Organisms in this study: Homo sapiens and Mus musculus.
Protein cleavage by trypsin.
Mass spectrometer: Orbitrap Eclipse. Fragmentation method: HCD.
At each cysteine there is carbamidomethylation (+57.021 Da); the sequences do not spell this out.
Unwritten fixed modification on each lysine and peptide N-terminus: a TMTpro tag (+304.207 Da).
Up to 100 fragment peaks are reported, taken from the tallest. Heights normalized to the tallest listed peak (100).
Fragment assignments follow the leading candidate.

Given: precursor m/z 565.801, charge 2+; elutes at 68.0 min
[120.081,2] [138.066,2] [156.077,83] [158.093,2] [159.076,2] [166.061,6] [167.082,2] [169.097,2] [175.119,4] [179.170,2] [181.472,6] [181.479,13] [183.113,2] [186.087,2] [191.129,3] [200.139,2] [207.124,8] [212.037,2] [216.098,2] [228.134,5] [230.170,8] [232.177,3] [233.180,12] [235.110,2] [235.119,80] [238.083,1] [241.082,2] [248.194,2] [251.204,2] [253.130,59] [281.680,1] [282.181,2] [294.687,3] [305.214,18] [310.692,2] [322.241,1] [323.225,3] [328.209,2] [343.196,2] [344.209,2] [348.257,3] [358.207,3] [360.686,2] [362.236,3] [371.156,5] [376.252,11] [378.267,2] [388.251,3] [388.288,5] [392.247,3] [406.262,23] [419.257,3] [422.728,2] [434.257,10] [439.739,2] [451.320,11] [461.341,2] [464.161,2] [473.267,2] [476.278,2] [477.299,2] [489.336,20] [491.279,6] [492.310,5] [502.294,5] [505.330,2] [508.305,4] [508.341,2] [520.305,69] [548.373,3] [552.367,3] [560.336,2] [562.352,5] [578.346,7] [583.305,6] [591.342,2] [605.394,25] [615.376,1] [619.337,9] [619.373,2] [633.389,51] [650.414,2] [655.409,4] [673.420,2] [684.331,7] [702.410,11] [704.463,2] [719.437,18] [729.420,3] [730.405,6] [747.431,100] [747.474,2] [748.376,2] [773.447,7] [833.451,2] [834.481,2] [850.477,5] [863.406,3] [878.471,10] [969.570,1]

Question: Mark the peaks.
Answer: 156.077 (y1+) | 253.130 (y2+) | 406.262 (b1+) | 520.305 (b2+) | 633.389 (b3+) | 747.431 (b4+) | 878.471 (b5+) | 138.066 (y1-H2O+) | 235.119 (y2-H2O+) | 502.294 (b2-H2O+) | 615.376 (b3-H2O+) | 729.420 (b4-H2O+) | 730.405 (b4-NH3+) | 378.267 (a1+) | 492.310 (a2+) | 605.394 (a3+) | 719.437 (a4+) | 850.477 (a5+) | 200.139 (int. NL-CO) | 228.134 (int. NL) | 305.214 (tag ion)

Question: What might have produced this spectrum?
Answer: TNLNMPH
Conf.: 0.98